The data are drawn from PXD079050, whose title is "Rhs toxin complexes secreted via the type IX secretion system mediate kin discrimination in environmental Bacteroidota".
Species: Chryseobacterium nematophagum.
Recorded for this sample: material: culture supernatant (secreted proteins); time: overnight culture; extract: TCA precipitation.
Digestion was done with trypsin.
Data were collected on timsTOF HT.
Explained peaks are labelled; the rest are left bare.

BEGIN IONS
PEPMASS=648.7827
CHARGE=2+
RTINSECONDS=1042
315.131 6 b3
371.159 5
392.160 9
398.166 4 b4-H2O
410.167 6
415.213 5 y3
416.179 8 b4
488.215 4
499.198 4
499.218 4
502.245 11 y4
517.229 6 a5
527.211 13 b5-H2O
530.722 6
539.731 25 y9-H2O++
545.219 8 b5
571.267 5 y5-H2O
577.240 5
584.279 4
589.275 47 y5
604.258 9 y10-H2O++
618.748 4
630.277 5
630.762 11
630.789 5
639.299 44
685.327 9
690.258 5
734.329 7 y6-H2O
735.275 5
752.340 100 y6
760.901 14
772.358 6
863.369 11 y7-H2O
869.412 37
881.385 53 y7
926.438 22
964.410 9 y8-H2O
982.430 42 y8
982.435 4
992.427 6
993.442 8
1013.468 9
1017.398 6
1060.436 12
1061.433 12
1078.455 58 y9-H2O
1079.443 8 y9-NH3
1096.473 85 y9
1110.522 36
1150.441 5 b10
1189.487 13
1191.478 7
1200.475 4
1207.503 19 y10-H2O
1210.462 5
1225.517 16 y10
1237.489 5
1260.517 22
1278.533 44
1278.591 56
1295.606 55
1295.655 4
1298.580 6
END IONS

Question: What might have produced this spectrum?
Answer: AENTEYSSMHK
ID confidence: 0.99

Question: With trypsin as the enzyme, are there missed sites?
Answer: No missed sites.

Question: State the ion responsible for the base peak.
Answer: m/z 752.340 is assigned as y6, that is, the last 6 residues (YSSMHK), charge 1+.